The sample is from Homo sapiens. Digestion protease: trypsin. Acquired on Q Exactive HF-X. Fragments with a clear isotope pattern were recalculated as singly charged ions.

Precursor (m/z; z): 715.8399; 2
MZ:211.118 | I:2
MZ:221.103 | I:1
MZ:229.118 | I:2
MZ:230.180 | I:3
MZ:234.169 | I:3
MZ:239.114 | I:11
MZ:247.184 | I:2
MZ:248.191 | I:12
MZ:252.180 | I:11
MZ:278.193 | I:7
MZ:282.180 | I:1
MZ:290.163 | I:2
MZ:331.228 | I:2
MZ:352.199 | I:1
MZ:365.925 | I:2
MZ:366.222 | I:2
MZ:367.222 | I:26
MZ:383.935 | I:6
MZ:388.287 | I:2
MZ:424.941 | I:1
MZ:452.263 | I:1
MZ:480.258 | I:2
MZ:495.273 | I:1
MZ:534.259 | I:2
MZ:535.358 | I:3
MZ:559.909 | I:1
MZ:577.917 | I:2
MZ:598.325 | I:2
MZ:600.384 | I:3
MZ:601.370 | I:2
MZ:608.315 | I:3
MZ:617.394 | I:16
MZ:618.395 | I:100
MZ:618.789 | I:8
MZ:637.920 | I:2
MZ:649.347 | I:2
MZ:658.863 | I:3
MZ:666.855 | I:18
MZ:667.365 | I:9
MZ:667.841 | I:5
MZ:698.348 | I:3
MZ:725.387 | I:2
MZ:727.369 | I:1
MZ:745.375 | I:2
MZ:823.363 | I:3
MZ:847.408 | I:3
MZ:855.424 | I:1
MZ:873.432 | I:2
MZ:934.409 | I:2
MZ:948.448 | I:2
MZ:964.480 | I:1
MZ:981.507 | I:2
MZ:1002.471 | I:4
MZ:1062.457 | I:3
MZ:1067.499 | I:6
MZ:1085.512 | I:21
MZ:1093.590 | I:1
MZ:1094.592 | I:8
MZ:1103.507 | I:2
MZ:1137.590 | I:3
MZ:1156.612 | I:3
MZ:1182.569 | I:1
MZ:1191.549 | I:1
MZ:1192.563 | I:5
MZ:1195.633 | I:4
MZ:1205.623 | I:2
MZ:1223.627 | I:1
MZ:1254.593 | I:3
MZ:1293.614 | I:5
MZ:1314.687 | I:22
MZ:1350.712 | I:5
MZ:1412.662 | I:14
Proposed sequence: HTLQQHQET[Phospho]PK[Label:2H(4)]
Confidence: 99%
Elemental formula: C57H88[2H]4N19O22P; Error: -0.0 ppm; Matched intensity: 31%; Source protein: FMR1-interacting protein NUFIP2 (NUFIP2, Q7Z417); Taxon: Homo sapiens; Neutral mass: 1429.665 Da
Labelled peaks: 211.118 is a2, 221.103 is b2-H2O, 230.180 is y2-H2O, 239.114 is b2, 248.191 is y2, 331.228 is y3-H3PO4, 352.199 is b3, 452.263 is a4, 480.258 is b4, 598.325 is y10-H3PO4^2, 608.315 is b5, 666.855 is prec-H3PO4^2, 667.365 is prec-H3PO4^2 isotope, 725.387 is y6-H3PO4, 727.369 is b6-H2O, 745.375 is b6, 823.363 is y6, 855.424 is b7-H2O, 873.432 is b7, 981.507 is y8-H3PO4, 1002.471 is b8, 1062.457 is y8-NH3, 1085.512 is b9-H3PO4, 1094.592 is y9-H3PO4, 1182.569 is b10-H3PO4, 1192.563 is y9, 1195.633 is y10-H3PO4, 1293.614 is y10